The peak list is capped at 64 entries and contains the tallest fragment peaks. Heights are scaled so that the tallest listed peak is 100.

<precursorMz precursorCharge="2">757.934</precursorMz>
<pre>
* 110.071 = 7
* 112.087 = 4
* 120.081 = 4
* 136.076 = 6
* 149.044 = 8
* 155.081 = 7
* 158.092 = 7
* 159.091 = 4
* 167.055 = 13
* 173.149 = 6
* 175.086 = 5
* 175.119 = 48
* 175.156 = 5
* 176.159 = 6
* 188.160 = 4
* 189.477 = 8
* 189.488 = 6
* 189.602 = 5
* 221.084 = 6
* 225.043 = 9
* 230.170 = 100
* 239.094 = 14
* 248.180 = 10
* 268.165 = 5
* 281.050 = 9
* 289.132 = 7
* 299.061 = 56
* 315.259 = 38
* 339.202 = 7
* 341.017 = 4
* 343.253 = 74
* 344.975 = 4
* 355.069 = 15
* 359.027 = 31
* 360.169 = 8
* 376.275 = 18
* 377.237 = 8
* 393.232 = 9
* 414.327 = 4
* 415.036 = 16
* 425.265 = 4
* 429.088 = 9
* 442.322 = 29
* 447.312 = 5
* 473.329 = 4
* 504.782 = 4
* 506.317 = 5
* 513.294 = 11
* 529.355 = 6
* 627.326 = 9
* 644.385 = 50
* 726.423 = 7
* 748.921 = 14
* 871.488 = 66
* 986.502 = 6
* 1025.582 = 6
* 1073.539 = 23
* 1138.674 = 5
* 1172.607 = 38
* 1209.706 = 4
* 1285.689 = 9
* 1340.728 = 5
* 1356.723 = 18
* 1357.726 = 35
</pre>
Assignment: (tmt)-IVSDLNPGLAMR
Est. probability: 0.99
PTMs: a TMT 6/10/11-plex tag on the N-terminus; Molecular formula: C63[13C]4H116N17[15N]O19S; Calculated mass: 1513.8489 Da; Explained intensity: 58%; Bond coverage: 8 of 11; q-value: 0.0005; Residues whose order the peaks leave open: L5-G8
Peak identities:
Imm-R-NH3: 112.087
internal-PG: 155.081
y1-NH3: 158.092
y1: 175.119
intact tag: 230.170
internal-PGL: 268.165
y2-NH3: 289.132
a1: 315.259
internal-PGLA: 339.202
b1: 343.253
y3-NH3: 360.169
a2: 414.327
b2: 442.322
b3: 529.355
y6-NH3: 627.326
b4: 644.385
p-H2O^2+: 748.921
y8: 871.488
y9: 986.502
b8: 1025.582
y10: 1073.539
b9: 1138.674
y11: 1172.607
b10: 1209.706
b11: 1340.728

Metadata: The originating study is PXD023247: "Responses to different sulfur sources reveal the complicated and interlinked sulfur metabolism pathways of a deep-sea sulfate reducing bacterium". Material from Oceanidesulfovibrio marinus was analysed. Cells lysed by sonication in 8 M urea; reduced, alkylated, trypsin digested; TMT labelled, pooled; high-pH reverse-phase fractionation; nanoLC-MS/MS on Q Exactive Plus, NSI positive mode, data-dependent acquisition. Experimental condition: run type: fraction series; strain: CS1; material: cells. Digestion enzyme: trypsin. MS/MS on Q Exactive Plus, fragmentation by HCD.